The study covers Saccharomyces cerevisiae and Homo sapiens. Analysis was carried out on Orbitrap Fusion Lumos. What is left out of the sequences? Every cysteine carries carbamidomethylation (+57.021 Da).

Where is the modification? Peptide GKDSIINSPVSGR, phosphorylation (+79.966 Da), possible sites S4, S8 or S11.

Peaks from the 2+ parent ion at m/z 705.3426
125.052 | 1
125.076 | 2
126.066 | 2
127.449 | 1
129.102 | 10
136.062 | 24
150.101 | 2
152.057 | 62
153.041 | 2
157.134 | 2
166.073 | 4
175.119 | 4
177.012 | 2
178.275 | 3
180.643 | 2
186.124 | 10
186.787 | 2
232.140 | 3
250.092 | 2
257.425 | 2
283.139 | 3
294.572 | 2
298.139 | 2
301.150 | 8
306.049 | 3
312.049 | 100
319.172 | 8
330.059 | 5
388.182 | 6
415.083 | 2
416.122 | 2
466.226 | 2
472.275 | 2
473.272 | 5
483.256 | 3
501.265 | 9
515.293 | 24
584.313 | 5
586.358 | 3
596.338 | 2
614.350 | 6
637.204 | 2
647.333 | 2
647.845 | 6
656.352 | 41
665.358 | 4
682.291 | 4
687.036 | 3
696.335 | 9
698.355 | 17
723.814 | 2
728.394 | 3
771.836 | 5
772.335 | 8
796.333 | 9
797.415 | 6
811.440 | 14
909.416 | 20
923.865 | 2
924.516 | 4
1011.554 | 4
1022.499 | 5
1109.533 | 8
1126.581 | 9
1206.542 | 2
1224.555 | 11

The site is S8, that is, GKDSIINS[+79.9663]PVSGR. Checked against y3 at 319.172 and y5 at 515.293: S8 fits, no fit for S11. The assignment to S8 agrees with b5 at 501.265, y7 at 796.333 and y8 at 909.416, while the assignment to S4 does not.

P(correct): 99%
Peak assignments: 656.352 -> parent-H3PO4²⁺, 515.293 -> y5, 909.416 -> y8, 698.355 -> y7-H3PO4, 811.440 -> y8-H3PO4, 1224.555 -> y11, 186.124 -> b2, 1126.581 -> y11-H3PO4, 501.265 -> b5, 696.335 -> parent-H2O²⁺, 796.333 -> y7, 319.172 -> y3, 301.150 -> b3, 1109.533 -> y10, 388.182 -> b4, 797.415 -> b8-H3PO4, 614.350 -> b6, 473.272 -> a5, 584.313 -> y6-H3PO4, 1022.499 -> y9, 1011.554 -> y10-H3PO4, 175.119 -> y1, 924.516 -> y9-H3PO4, 682.291 -> y6, 483.256 -> b5-H2O, 283.139 -> b3-H2O, 232.140 -> y2, 728.394 -> b7, 586.358 -> a6, 1206.542 -> y11-H2O, 596.338 -> b6-H2O